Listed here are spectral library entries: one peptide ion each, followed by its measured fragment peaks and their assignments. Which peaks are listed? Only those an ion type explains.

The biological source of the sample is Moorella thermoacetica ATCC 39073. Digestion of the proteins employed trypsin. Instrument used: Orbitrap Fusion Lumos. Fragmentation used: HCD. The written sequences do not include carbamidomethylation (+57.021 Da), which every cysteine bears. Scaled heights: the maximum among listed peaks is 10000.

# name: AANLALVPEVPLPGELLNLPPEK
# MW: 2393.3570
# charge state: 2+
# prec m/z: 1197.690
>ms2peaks
peak 183.1498 777 (int. PL-28)
peak 185.1290 1075 (int. LA)
peak 186.0878 685 (int. AN)
peak 200.1399 723 (int. NL-28)
peak 211.1441 1081 (int. PL)
peak 227.1026 2079 (int. PE)
peak 228.1342 1801 (int. NL)
peak 257.1245 3528 (b3)
peak 284.1248 1592 (int. PGE)
peak 284.1954 969 (int. ALV)
peak 298.2136 831 (int. LAL)
peak 299.1721 2871 (int. ANL)
peak 325.1869 2217 (int. NLP)
peak 326.1702 2578 (int. VPE)
peak 342.2149 1218 (a4)
peak 353.1819 4409 (b4-17)
peak 370.2089 4504 (b4)
peak 373.2093 1542 (y3)
peak 412.2550 1141 (int. NLAL)
peak 413.2527 1520 (a5)
peak 438.2711 1569 (int. LNLP)
peak 441.2450 6235 (b5)
peak 452.2543 2113 (y4-18)
peak 470.2613 10000 (y4)
peak 510.2964 2227 (int. PGELL)
peak 526.3366 1218 (a6)
peak 536.3081 1484 (int. PEVPL)
peak 537.3026 6636 (b6-17)
peak 554.3313 4817 (b6)
peak 565.3378 2058 (y5-18)
peak 583.3453 1316 (y5)
peak 624.3358 2195 (int. PGELLN)
peak 636.3717 3943 (b7-17)
peak 653.3983 1930 (b7)
peak 697.3943 1586 (y6)
peak 810.4714 1110 (y7)
peak 923.5615 943 (y8)
peak 1189.6382 727 (y11-17)
peak 1206.6758 4233 (y11)
peak 1416.8057 4683 (y13)
peak 1741.9781 7915 (y16)
END
Confidence: very high